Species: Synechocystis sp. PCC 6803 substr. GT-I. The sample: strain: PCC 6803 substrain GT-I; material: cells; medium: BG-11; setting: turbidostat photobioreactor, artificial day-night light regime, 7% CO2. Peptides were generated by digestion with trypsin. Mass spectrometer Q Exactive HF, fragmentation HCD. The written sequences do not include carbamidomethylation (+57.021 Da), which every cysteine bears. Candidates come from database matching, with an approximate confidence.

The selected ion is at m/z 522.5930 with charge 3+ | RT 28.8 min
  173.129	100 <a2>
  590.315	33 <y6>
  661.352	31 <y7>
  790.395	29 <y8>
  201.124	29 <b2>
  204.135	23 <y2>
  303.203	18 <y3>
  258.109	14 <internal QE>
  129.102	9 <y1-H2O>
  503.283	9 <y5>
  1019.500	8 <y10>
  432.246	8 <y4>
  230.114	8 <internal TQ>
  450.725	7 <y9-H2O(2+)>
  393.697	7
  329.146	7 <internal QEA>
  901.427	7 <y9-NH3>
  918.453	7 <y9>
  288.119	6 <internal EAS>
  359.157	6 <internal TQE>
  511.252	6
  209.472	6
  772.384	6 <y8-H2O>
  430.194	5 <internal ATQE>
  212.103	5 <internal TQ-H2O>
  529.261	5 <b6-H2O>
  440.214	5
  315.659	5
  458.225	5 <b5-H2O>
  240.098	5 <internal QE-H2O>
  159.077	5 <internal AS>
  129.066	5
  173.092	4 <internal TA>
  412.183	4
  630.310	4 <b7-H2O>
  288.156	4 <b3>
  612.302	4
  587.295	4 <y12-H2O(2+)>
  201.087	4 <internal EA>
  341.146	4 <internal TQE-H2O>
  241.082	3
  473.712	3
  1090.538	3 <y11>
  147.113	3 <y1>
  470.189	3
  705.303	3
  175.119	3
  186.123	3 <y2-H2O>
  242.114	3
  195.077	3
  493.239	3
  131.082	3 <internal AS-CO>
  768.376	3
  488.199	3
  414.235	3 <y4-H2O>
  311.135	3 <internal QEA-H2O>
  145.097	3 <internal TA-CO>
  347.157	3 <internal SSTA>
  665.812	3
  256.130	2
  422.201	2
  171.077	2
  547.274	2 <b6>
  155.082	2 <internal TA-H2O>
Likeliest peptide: SLSSTATQEASAEVGK
How sure: confident, 99%
Share of listed intensity explained: 85%
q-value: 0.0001
Species: Synechocystis sp.
Neutral mass: 1564.757 Da
Residues the ladder does not order: S1-L2, S4-T5